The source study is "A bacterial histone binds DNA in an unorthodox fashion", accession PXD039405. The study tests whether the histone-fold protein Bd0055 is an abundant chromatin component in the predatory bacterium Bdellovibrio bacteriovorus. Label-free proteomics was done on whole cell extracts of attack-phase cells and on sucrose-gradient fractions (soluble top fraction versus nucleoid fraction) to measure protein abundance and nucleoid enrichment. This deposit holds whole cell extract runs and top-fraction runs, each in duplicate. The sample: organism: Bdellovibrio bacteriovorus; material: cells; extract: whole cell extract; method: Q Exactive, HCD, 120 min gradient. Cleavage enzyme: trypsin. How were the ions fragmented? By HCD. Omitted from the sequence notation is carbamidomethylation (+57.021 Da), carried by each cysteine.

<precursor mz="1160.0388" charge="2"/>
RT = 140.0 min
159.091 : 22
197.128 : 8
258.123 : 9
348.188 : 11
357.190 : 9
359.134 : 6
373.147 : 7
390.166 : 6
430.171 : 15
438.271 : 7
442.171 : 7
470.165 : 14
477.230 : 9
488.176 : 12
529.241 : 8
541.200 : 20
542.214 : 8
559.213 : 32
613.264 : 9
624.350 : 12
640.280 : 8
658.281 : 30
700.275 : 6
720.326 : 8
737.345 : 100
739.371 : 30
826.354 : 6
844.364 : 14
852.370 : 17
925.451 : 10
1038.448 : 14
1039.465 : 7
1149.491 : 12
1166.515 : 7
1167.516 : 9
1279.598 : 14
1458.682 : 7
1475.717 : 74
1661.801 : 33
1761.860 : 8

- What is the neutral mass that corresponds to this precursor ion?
  (m/z − 1.00728) × 2 = 2318.063 Da.

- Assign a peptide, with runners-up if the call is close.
  EGDWAVWPVIQWDPYESNK
Est. probability: 0.99

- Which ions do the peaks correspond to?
  imm. W	159.09
internal PV	197.13
internal WA	258.12
y(3)	348.19
internal WAV	357.19
internal GDW	359.13
internal PYE	390.17
internal QWD	430.17
internal PVIQ	438.27
b(4)-H2O	470.17
y(4)	477.23
b(4)	488.18
b(5)-H2O	541.20
b(5)	559.21
internal PVIQW	624.35
b(6)-H2O	640.28
b(6)	658.28
y(6)-NH3	720.33
y(6)	737.35
b(7)-H2O	826.35
b(7)	844.36
y(7)	852.37
y(8)	1038.45
y(9)-NH3	1149.49
y(9)	1166.52
y(9) iso1	1167.52
y(10)	1279.60
y(12)-NH3	1458.68
y(12)	1475.72
y(13)	1661.80

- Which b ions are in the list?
  b4, b5, b6 and b7.

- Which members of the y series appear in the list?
  y3, y4, y6, y7, y8, y9, y10, y12 and y13.

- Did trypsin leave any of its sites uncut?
  The peptide contains none.

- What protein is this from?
  Dipeptide transport system permease protein (dppC, Q6MQU7, Bdellovibrio bacteriovorus), residues 89 to 107.